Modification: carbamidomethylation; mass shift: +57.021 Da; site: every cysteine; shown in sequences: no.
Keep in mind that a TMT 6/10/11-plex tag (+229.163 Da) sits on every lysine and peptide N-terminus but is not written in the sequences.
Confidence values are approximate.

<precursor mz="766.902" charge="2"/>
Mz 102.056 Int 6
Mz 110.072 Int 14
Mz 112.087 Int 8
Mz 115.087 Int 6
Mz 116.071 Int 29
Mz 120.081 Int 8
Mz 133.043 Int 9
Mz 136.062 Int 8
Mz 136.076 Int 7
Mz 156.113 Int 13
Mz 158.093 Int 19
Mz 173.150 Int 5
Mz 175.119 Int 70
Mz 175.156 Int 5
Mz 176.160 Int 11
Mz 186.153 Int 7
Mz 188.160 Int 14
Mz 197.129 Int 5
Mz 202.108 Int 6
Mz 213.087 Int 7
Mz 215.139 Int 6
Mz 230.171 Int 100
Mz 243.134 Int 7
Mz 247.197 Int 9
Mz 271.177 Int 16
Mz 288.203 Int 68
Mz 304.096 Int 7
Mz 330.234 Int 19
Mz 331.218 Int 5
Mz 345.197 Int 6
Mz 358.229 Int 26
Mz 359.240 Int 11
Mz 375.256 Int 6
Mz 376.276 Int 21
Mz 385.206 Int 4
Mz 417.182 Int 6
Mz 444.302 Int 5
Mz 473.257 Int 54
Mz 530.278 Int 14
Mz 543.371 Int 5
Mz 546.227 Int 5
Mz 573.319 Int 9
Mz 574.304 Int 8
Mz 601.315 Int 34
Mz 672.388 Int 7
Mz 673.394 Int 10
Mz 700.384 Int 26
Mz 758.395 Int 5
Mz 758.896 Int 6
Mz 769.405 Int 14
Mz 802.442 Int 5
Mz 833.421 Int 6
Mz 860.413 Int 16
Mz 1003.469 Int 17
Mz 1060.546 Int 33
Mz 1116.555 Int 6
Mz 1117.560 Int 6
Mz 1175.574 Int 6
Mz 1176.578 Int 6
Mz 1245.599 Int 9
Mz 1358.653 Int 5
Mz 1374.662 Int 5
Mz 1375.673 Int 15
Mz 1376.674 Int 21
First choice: QDGAVCE(me)LEIR (probable)
Modifications: methylation on E7; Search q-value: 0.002; Protein: Obscurin (Obscn, A2AAJ9); Residues: 4795-4805; Protein's organism: Mus musculus; Precursor neutral mass: 1531.789 Da
Identified fragments: {"102.056": "imm(E)", "112.087": "imm(R-NH3)", "133.043": "imm(C(cam))", "158.093": "y1-NH3+", "175.119": "y1+", "215.139": "internal LE-CO", "230.171": "cleaved tag", "243.134": "internal LE", "271.177": "y2-NH3+", "288.203": "y2+", "304.096": "internal CE(me)", "330.234": "a1+", "358.229": "b1+", "417.182": "internal CE(me)L", "473.257": "b2+", "530.278": "b3+", "546.227": "internal CE(me)LE", "573.319": "a4+", "601.315": "b4+", "672.388": "a5+", "673.394": "y5+", "700.384": "b5+", "758.395": "prec-NH3++", "758.896": "prec-NH3++ M+1", "833.421": "y6+", "860.413": "b6+", "1003.469": "b7+", "1060.546": "y9+", "1116.555": "b8+", "1117.560": "b8+ M+1", "1175.574": "y10+", "1176.578": "y10+ M+1", "1245.599": "b9+"}

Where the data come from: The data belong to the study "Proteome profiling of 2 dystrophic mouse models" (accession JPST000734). The sample was sourced from Mus musculus. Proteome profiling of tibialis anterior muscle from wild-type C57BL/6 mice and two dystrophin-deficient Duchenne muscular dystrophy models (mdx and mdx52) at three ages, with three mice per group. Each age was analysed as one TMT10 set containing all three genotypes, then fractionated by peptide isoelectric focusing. Sample details: strain: C57BL/6 background; material: tibialis anterior muscle; health: mixed: healthy and Duchenne muscular dystrophy models; time: 16 weeks of age; multiplexed genotypes: wild type, mdx, mdx52 (3 mice each); fraction: IEF fraction 31. The peptides come from proteins digested with trypsin. Note that the data were acquired on Q Exactive with HCD fragmentation.